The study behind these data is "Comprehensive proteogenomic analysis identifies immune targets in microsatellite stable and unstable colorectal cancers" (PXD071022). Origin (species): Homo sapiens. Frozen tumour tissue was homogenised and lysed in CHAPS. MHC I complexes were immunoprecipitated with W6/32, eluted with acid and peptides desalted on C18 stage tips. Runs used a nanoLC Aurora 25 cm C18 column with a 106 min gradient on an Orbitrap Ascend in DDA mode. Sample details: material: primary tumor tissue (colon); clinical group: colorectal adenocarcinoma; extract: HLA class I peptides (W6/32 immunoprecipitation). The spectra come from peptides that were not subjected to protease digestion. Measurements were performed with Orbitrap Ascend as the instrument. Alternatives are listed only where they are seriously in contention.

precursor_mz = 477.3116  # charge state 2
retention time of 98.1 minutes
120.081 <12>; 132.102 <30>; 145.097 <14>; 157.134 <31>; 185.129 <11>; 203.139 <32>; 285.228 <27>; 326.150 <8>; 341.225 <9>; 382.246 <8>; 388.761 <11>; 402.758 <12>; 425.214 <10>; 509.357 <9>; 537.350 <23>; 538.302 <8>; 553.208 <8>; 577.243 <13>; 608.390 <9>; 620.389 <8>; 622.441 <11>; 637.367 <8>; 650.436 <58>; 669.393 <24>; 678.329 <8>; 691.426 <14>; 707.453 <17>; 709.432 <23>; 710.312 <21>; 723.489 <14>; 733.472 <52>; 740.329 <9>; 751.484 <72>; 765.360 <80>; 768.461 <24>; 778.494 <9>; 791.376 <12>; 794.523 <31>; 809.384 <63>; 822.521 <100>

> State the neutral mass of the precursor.
From (m/z − 1.00728) × 2 we get 952.609 Da.

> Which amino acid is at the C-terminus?
The residue is leucine or isoleucine (L/I).

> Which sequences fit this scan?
{"GPRLLLTAL": 0.99}

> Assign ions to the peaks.
132.102 -> y1 | 185.129 -> y2-H2O | 203.139 -> y2 | 402.758 -> b8-H2O++ | 509.357 -> a5 | 537.350 -> b5 | 622.441 -> a6 | 650.436 -> b6 | 723.489 -> a7 | 733.472 -> b7-H2O | 751.484 -> b7 | 794.523 -> a8 | 822.521 -> b8

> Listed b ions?
b5, b6, b7 and b8.